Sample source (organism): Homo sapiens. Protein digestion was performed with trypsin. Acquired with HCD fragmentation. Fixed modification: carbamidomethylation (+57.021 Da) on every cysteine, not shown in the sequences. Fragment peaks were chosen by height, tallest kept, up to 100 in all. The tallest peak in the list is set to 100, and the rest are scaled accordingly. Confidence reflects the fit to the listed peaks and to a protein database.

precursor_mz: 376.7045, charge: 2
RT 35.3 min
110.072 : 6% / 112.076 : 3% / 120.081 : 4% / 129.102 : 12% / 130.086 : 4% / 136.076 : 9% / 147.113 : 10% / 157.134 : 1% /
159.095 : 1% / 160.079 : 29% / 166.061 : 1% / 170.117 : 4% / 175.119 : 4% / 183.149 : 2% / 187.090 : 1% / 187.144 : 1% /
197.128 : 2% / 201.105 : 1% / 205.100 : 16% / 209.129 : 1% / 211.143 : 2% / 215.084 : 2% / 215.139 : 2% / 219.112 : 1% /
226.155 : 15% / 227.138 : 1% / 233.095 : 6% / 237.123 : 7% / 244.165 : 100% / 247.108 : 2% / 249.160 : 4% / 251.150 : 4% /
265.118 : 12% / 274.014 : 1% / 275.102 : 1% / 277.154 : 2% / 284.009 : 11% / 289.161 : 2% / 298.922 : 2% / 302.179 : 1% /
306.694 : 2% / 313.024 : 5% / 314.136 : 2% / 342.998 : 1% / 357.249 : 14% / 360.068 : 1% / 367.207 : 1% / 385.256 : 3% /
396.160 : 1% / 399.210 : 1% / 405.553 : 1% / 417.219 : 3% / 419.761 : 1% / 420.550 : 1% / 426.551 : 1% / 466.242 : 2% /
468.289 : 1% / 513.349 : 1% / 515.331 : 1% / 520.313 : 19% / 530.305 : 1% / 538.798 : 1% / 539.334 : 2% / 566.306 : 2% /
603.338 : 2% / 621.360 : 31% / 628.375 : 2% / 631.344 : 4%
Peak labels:
mz,ion
147.113,y1
244.165,y2
357.249,y3
520.313,y4
621.360,y5
233.095,b2
396.160,b3
129.102,y1-H2O
130.086,y1-NH3
226.155,y2-H2O
227.138,y2-NH3
302.179,y5-H2O 2+
215.084,b2-H2O
205.100,a2
183.149,internal-LP-CO
211.143,internal-LP
237.123,internal-TY-CO
247.108,internal-TY-H2O
249.160,internal-YL-CO
265.118,internal-TY
277.154,internal-YL
136.076,imm. Y
Potential peptides:
1. MTYLPK (98%)
Mods: none
Formula: C35H57N7O9S
Error: +0.8 ppm
From protein: E3 ubiquitin-protein ligase NEDD4 (NEDD4, P46934)
Species: Homo sapiens
Neutral mass: 751.394 Da
Stretches of unproven order: none